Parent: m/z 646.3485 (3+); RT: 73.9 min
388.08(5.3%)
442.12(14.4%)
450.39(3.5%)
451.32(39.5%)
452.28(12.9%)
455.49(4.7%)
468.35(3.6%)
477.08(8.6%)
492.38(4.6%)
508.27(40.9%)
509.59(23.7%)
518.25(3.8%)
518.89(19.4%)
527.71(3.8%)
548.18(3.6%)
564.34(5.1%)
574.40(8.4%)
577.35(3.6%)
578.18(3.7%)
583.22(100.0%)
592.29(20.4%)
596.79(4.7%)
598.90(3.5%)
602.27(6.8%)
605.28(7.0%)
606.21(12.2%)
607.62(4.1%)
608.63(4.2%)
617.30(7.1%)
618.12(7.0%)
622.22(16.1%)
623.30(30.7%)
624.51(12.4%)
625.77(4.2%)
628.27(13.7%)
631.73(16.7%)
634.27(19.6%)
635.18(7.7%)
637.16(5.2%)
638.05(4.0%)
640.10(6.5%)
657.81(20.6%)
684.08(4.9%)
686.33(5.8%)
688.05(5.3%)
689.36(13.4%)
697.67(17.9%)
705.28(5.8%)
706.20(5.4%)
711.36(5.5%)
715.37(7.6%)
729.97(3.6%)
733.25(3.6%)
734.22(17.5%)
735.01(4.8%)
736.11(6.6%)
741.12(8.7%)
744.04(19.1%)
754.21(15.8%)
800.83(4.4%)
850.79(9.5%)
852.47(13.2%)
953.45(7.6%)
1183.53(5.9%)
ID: (+304.21)-WVVYTTEMN(+0.98)GK(+304.21)
Certainty: almost certain, 99%
Monoisotopic mass: 1936.0261 Da; Mass error: -1.3 ppm; Bond coverage: 8 of 10; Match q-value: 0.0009; Protein match: NADH dehydrogenase [ubiquinone] 1 alpha subcomplex subunit 12 (NDUFA12, Q9UI09); Organism: Homo sapiens; Precursor neutral mass: 1936.024 Da; Stretches of unproven order: W1-V3
Annotated peaks: y1 at 451.32, y2 at 508.27, y3 at 623.30, y4 at 754.21, y5++ at 442.12, b3 at 689.36, b4 at 852.47, b5 at 953.45, b5++ at 477.08, b6++ at 527.71, b7 at 1183.53, b7++ at 592.29, b8++ at 657.81, b10++ at 744.04, y3-H2O at 605.28, y3-NH3 at 606.21, b6-H2O++ at 518.89, b7-H2O++ at 583.22, y1 13C at 452.28

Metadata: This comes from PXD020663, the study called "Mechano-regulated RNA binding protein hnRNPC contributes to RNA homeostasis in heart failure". The sample was obtained from Homo sapiens. The peptides come from proteins digested with trypsin. Instrument = Orbitrap Fusion Lumos; fragmentation = CID. The fragment scans are low resolution (about ±0.5 m/z).